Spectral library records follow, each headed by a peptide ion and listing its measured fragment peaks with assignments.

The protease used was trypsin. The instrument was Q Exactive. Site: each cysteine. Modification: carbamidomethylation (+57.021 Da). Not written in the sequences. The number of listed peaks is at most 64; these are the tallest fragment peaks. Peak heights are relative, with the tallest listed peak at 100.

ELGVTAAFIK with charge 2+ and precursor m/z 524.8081
101.072, 8
102.056, 12 <a1>
104.054, 100
106.050, 8
120.081, 19 <imm. F>
129.067, 5
129.103, 72 <y1-H2O>
130.087, 22 <y1-NH3>
136.076, 10
141.066, 6
143.118, 6
147.113, 45 <y1>
149.075, 37
157.134, 13
159.077, 5
170.118, 5
173.093, 8
173.129, 15
175.119, 12
187.072, 26
197.129, 28
199.181, 5
201.124, 23
215.140, 54 <a2>
225.124, 24 <b2-H2O>
229.119, 14
233.165, 5
240.135, 5 <GVT-H2O internal>
242.186, 5 <y2-H2O>
243.081, 12
243.134, 9 <b2>
244.094, 14
244.130, 24 <TAA internal>
254.150, 9
258.146, 8 <GVT internal>
260.107, 8
260.198, 37 <y2>
272.164, 6 <a3>
286.141, 8
290.150, 5 <AAF internal>
300.155, 43 <b3>
340.151, 6
341.219, 7
353.219, 6
363.205, 10
373.283, 13
375.134, 7
391.198, 11 <TAAF internal>
397.172, 8
400.219, 5
407.265, 8 <y3>
413.239, 8
415.183, 21
478.307, 9 <y4>
528.268, 9
549.341, 6 <y5>
559.349, 16
650.391, 25 <y6>
672.430, 15
787.458, 18
806.470, 10 <y8>
843.467, 6
850.416, 7
899.498, 8
Match confidence: 99%

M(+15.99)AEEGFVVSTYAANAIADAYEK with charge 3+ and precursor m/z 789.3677
110.654, 4
120.081, 21 <imm. F>
129.102, 12 <y1-H2O>
130.087, 10 <y1-NH3>
136.076, 100 <imm. Y>
141.066, 6
147.113, 5 <y1>
157.133, 5 <AI-CO internal>
169.097, 5
185.127, 4 <AI internal>
186.087, 8 <AN internal>
187.071, 5 <EG internal>
191.085, 7 <a2>
207.111, 4 <YA-CO internal>
213.086, 4
215.139, 4
219.079, 18 <b2>
235.109, 5 <YA internal>
237.122, 4
240.134, 5
257.124, 15 <AAN internal>
258.107, 8 <ADA internal>
258.145, 7 <y2-H2O>
276.155, 8 <y2>
299.763, 3
328.161, 4 <AANA internal>
334.138, 6 <EGF internal>
348.122, 10 <b3>
406.598, 5
439.218, 16 <y3>
443.884, 13
510.257, 20 <y4>
516.732, 5
596.464, 5
625.277, 5 <y5>
681.255, 9 <b6>
696.318, 18 <y6>
780.321, 30 <b7>
809.395, 6 <y7>
880.428, 6 <y8>
882.395, 5
1006.461, 5
1065.536, 6
1074.531, 6
1433.269, 7
Match confidence: 99%

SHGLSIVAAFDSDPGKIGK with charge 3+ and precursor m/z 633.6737
110.072, 6 <imm. H>
116.071, 2
120.081, 100 <imm. F>
129.103, 44 <y1-H2O>
130.066, 4
130.086, 12 <y1-NH3>
133.044, 3
136.076, 21
142.110, 3
143.081, 3 <AA internal>
147.113, 19 <y1>
155.082, 3 <PG internal>
157.133, 4
159.092, 3
171.112, 3 <GL internal>
175.120, 11
185.165, 3
186.125, 7 <y2-H2O>
191.118, 10 <AF-CO internal>
197.129, 2
199.181, 6
204.134, 13 <y2>
205.101, 4
208.071, 4
213.089, 3 <DP internal>
219.112, 4 <AF internal>
225.098, 15 <b2>
227.176, 23
233.165, 7
240.135, 4
260.198, 8
263.100, 3
282.120, 8 <b3>
283.177, 28 <PGK internal>
285.287, 2
300.197, 5 <y6++>
317.219, 5 <y3>
374.245, 7
378.253, 5
395.206, 5 <b4>
396.260, 20 <PGKI internal>
407.266, 7
442.455, 5
442.508, 3
458.235, 3
464.226, 10 <b5-H2O>
482.239, 9 <b5>
487.400, 2
568.757, 6
569.258, 11
577.310, 5 <b6-H2O>
587.299, 27
595.319, 29 <b6>
599.389, 67 <y6>
601.044, 4
639.634, 3
694.387, 7 <b7>
765.425, 7 <b8>
916.465, 5 <y9>
1063.535, 4 <y10>
1265.602, 12
1300.047, 4
1703.673, 5
1787.922, 4
Match confidence: 99%

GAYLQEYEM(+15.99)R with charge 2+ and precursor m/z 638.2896
100.087, 1
101.072, 5 <a2>
102.056, 1 <imm. E>
119.050, 2
129.066, 2 <b2>
131.119, 2
136.076, 100 <imm. Y>
158.093, 1 <y1-NH3>
175.119, 5 <y1>
225.124, 1
240.099, 1 <QE-H2O internal>
241.130, 2
242.150, 3 <LQ internal>
247.108, 5
249.160, 8 <YL-CO internal>
258.109, 2 <QE internal>
258.156, 9 <y2-CH4SO>
277.155, 1 <YL internal>
292.130, 16 <b3>
322.156, 4 <y2>
387.201, 2 <b4-H2O>
405.215, 2 <b4>
451.199, 2 <y3>
550.265, 12 <y4-CH4SO>
614.265, 5 <y4>
661.299, 3
679.306, 19 <y5-CH4SO>
743.302, 7 <y5>
789.350, 7
790.340, 12
807.365, 33 <b7-H2O>
809.361, 1
853.351, 4 <y6-H2O>
854.339, 2 <y6-NH3>
871.362, 10 <y6>
920.447, 18 <y7-CH4SO>
984.450, 2 <y7>
1083.513, 2 <y8-CH4SO>
Match confidence: 99%